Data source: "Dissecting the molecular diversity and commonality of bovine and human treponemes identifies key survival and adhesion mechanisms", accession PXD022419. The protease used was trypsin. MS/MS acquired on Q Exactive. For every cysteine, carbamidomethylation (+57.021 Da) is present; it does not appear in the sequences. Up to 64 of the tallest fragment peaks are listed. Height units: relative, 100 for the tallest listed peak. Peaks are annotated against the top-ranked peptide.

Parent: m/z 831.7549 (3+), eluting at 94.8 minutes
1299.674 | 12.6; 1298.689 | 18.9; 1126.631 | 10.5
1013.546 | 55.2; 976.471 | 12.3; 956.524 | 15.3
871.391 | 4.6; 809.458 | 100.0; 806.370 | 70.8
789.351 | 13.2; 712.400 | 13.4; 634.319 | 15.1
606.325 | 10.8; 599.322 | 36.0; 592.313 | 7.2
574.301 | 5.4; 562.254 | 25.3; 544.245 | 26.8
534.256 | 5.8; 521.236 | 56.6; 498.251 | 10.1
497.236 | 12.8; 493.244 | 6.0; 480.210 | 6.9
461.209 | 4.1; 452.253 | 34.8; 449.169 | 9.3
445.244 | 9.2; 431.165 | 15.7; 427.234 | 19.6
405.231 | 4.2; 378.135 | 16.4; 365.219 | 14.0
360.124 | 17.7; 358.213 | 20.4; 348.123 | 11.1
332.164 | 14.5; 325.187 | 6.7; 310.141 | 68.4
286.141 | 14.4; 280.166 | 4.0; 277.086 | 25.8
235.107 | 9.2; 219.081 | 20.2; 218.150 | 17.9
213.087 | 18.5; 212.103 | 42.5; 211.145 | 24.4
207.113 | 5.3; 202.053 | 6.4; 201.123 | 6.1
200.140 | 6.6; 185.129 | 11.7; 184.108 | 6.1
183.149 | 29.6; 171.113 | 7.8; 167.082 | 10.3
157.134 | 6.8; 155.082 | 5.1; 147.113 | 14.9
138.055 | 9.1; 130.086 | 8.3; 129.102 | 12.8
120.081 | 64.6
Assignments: 147.113 y1 +K, 218.150 y2 +A, 365.219 y3 +F, 452.253 y4 +S, 599.322 y5 +F, 712.400 y6 +L, 809.458 y7 +P, 405.231 y7++, 956.524 y8 +F, 1013.546 y9 +G, 1126.631 y10 +L, 1298.689 y12 +GD, 171.113 b2 +VA, 461.209 b4 +M(ox)E(me), 562.254 b5 +T, 871.391 b8 +PPD, 129.102 y1-H2O, 130.086 y1-NH3, 200.140 y2-H2O, 201.123 y2-NH3, 544.245 b5-H2O, 534.256 a5, 183.149 int. PL-CO, 184.108 int. PN-CO, 207.113 int. FS-CO, 211.145 int. PL, 212.103 int. PN, 213.087 int. PD, 219.081 int. AM(ox), 235.107 int. FS, 286.141 int. LGD, 310.141 int. PPD, 325.187 int. PNL, 358.213 int. FPL, 445.244 int. PLFS, 497.236 int. PNLGD, 521.236 int. PPDPN, 592.313 int. PLFSF, 634.319 int. PPDPNL, 120.081 imm. F
Potential peptides: {"VAM(ox)E(me)TPPDPNLGDLGFPLFSFAK": 0.55}